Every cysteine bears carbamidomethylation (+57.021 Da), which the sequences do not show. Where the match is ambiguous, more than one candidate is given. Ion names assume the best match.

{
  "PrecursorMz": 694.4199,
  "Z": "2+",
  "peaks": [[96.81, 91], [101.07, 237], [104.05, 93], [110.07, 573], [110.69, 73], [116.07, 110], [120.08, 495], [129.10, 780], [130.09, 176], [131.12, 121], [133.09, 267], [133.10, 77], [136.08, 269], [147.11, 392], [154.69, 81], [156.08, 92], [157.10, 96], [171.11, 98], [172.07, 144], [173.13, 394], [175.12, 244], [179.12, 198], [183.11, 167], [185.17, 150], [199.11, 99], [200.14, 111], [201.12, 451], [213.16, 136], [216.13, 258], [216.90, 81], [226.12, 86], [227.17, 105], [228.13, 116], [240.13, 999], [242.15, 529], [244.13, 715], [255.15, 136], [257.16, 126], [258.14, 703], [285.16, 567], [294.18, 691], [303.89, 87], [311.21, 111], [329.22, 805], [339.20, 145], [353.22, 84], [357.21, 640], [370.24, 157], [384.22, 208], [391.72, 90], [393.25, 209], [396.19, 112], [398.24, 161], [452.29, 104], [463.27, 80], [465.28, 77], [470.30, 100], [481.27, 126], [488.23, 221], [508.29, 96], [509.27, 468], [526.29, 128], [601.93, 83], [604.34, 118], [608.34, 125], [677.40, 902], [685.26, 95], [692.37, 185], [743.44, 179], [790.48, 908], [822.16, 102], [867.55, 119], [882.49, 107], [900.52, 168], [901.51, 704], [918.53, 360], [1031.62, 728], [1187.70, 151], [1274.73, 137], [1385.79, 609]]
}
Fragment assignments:
ion	m/z
y1	147.11
y2	294.18
y3	393.25
y6	677.40
y6++	339.20
y7	790.48
y8	918.53
y9	1031.62
y11	1187.70
y12	1274.73
b2	201.12
b3	258.14
b4	357.21
b5	470.30
y1-H2O	129.10
y1-NH3	130.09
y8-NH3	901.51
b2-H2O	183.11
b3-H2O	240.13
b5-H2O	452.29
a2	173.13
a4	329.22
GV internal	157.10
LG internal	171.11
GN internal	172.07
VL-CO internal	185.17
NI-CO internal	200.14
VL internal	213.16
NI internal	228.13
LQ internal	242.15
SGV internal	244.13
LGN internal	285.16
GNIV internal	384.22
GVLQ internal	398.24
imm Q	101.07
imm F	120.08
Hits:
1. ISGVLQLGNIVFK (high, 99%)
Chemical formula: C65H110N16O17
Precursor error: +1.3 ppm
Backbone bonds with an ion: 10 of 12
Taxon: Rattus norvegicus
Precursor neutral mass: 1386.825 Da
Order taken from the database: G8-I10

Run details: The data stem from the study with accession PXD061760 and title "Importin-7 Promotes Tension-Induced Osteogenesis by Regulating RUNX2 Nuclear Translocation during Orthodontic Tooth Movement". This sample is of Rattus norvegicus origin. The sample: material: bone marrow mesenchymal stem cells (lysate); pull-down: anti-IPO7 antibody; extract: immunoprecipitate. The digestion used trypsin. Source instrument: Q Exactive. Charge deconvolution was applied to those fragments whose charge was readable.